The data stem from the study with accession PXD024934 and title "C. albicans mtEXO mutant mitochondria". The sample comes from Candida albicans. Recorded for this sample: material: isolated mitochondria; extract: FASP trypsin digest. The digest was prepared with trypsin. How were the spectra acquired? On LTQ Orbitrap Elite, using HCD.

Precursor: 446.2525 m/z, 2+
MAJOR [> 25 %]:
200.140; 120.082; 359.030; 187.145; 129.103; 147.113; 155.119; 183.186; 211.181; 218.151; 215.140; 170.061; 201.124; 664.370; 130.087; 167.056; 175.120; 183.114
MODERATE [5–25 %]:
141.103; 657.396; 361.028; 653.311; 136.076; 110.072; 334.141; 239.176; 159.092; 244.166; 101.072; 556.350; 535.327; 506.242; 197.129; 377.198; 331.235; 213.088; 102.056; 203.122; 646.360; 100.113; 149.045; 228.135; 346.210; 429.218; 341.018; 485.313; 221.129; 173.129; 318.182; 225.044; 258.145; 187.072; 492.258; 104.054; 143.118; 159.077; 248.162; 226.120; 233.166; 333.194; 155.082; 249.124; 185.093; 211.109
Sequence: NIEGFLAK
Chance of being right: 98%
Modifications: none | Chemical formula: C41H66N10O12 | Calculated mass: 890.4862 Da | Protein match: Small ribosomal subunit protein uS4m (CAALFM_CR04140WA, Q5A6Q6) | Position in protein: 296-303 | Neutral mass: 890.490 Da
Annotation: 102.056 is imm E; 120.082 is imm F; 129.103 is y1-H2O; 130.087 is y1-NH3; 147.113 is y1; 200.140 is a2; 201.124 is y2-NH3; 211.109 is b2-NH3; 218.151 is y2; 228.135 is b2; 318.182 is int(GFL); 331.235 is y3; 334.141 is int(EGF); 535.327 is y5; 646.360 is y6-H2O; 664.370 is y6